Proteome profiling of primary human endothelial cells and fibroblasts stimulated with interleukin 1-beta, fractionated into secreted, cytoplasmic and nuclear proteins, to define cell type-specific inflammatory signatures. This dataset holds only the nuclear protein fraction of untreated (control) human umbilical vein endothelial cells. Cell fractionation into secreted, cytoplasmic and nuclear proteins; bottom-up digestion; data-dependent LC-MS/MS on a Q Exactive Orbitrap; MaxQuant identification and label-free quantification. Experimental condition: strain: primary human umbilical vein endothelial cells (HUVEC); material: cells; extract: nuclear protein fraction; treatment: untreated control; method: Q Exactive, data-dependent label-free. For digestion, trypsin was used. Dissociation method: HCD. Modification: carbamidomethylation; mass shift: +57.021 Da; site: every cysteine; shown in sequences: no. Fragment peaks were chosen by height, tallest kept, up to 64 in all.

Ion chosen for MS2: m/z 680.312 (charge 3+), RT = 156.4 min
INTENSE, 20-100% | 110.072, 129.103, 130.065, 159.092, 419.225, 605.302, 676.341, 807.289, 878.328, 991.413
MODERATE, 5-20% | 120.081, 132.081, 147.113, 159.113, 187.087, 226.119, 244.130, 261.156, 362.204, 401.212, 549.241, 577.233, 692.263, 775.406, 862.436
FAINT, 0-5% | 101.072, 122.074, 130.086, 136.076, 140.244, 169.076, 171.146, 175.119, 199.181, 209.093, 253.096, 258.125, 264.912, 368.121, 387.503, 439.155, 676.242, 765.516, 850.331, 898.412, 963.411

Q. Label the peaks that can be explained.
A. 101.072 = imm(Q) | 110.072 = imm(H) | 129.103 = y(1)-H2O | 130.086 = y(1)-NH3 | 147.113 = y(1) | 159.092 = imm(W) | 244.130 = y(2)-NH3 | 258.125 = internal AW | 261.156 = y(2) | 362.204 = y(3) | 368.121 = internal HDD | 401.212 = y(4)-H2O | 419.225 = y(4) | 439.155 = internal AHDD | 549.241 = a(5) | 577.233 = b(5) | 605.302 = y(5) | 676.341 = y(6) | 692.263 = b(6) | 775.406 = y(7) | 807.289 = b(7) | 850.331 = a(8) | 862.436 = y(8) | 878.328 = b(8) | 963.411 = a(9) | 991.413 = b(9)

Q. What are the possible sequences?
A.
#1 (-17.03)-QEQAHDDAIWSVAWGTNK | 0.99